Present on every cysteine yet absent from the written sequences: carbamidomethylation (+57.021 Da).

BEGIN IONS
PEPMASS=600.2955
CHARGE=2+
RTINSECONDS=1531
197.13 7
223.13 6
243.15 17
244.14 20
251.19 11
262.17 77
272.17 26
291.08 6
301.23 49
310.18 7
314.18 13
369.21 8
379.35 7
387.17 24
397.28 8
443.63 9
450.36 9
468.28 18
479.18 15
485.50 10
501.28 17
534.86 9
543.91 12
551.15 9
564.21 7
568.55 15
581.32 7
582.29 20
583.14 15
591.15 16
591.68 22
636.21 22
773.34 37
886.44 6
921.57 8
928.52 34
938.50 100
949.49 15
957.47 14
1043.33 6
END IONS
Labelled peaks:
* 262.17 = y(2) +SR
* 636.21 = y(5) +DVC
* 773.34 = y(6) +H
* 387.17 = y(6)^2+
* 886.44 = y(7) +L
* 443.63 = y(7)^2+
* 957.47 = y(8) +A
* 479.18 = y(8)^2+
* 543.91 = y(9)^2+ +E
* 243.15 = b(2) +LE
* 314.18 = b(3) +A
* 564.21 = b(5) +LH
* 938.50 = b(8) +DVC
* 244.14 = y(2)-H2O
* 534.86 = y(9)-H2O^2+
* 591.15 = parent-H2O^2+
Peptide matches:
* LEALHDVCSR [99%]
Mods: only the fixed ones
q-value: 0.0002

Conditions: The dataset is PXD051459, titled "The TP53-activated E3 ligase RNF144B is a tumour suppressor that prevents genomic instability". Species sampled: Mus musculus. Sample conditions: material: oncogene-expressing (E1A, HRas G12V) mouse embryonic fibroblasts; genotype: control shRNA (Renilla); medium: DMEM with 10% FBS. The peptides result from digestion with trypsin. Run on Orbitrap Eclipse, fragmented with HCD. The fragment scans are low resolution (about ±0.5 m/z).